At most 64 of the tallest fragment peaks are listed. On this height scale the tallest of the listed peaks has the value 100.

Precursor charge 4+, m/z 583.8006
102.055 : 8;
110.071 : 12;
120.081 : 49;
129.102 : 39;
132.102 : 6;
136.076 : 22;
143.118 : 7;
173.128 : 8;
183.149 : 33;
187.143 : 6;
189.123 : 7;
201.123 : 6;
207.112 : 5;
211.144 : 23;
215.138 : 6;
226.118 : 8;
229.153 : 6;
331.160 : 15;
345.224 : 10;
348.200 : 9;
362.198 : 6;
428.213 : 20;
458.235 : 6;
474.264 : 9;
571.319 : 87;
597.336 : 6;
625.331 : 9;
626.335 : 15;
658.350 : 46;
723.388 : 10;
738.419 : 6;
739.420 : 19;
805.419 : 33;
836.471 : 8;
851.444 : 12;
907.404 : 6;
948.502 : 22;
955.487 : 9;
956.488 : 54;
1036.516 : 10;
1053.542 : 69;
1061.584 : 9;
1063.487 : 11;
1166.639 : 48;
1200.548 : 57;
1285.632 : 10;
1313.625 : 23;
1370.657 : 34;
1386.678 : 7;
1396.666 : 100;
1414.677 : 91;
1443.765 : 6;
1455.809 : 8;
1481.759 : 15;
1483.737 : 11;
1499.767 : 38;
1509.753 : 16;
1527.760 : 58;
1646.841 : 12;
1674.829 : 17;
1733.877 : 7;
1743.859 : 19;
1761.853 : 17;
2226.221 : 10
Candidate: (+42.01)-SRGSSAGFDRHITIFSPEGRL
Reliability: 99%
PTMs: acetylation on the N-terminus; Elemental formula: C101H158N32O32; Calculated monoisotopic mass: 2331.1720 Da; Mass error: +0.6 ppm; Bonds covered: 10 of 20; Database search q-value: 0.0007; From protein: Proteasome subunit alpha type-6 (Psma6, Q9QUM9); Organism: Mus musculus; Observed mass: 2331.173 Da; Order taken from the database: S1-R10, G19-R20
Fragment annotation:
132.102: y1
345.224: y3
474.264: y4
571.319: y5
658.350: y6
805.419: y7
1063.487: b10
1200.548: b11
1313.625: b12
1414.677: b13
1527.760: b14
1674.829: b15
1761.853: b16
1396.666: b13-18
1509.753: b14-18
1743.859: b16-18
102.055: a1
1285.632: a12
1386.678: a13
1499.767: a14
1646.841: a15
1733.877: a16
187.143: IT-28 internal
215.138: IT internal
110.071: immonium H
120.081: immonium F

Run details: The sample comes from Mus musculus. Tissue homogenised in 6M guanidine HCl, proteins precipitated with 80% acetonitrile, HLB micro-elution SPE, reduction and alkylation; nano and normal flow LC-MS/MS on Ultimate 3000 with Q Exactive Plus, data-dependent acquisition, intact peptide search. Which protease was used? None; the peptides were measured undigested.